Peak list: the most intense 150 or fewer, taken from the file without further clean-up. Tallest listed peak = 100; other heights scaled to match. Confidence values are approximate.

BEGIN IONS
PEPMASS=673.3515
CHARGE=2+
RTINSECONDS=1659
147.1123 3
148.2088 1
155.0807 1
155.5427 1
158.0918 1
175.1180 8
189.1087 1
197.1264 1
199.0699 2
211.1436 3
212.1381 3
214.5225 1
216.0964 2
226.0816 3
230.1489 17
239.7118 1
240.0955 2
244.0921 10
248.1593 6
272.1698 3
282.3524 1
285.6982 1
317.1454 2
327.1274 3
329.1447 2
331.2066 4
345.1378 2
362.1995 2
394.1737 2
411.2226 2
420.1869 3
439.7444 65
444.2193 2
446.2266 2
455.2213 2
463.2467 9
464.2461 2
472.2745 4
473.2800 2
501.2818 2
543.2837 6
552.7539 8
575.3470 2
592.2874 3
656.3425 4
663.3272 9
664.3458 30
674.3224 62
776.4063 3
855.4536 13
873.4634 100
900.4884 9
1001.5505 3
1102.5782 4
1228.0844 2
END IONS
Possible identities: {"ENTKPLAETNTK": "99%"}
Mods: none | Elemental formula: C56H96N16O22 | Calculated monoisotopic mass: 1344.6885 Da | Residues the ladder does not order: E1-N2
Peak annotations: 147.1123 = y1, 211.1436 = int(PL), 216.0964 = a2, 226.0816 = b2-H2O, 230.1489 = y2-H2O, 244.0921 = b2, 248.1593 = y2, 317.1454 = a3, 327.1274 = b3-H2O, 345.1378 = b3, 362.1995 = y3, 411.2226 = int(PLAE), 446.2266 = y4-NH3, 455.2213 = b4-H2O, 463.2467 = y4, 464.2461 = y4 isotope, 501.2818 = y9²⁺, 543.2837 = y10-NH3²⁺, 592.2874 = y5, 663.3272 = y6, 664.3458 = parent-H2O²⁺, 776.4063 = y7, 855.4536 = y8-H2O, 873.4634 = y8, 1001.5505 = y9

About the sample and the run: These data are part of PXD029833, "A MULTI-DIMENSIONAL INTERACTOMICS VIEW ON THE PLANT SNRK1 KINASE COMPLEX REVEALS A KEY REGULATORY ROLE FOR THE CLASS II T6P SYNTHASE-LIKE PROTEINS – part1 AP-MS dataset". The analysed material came from Arabidopsis thaliana. The peptides come from proteins digested with trypsin.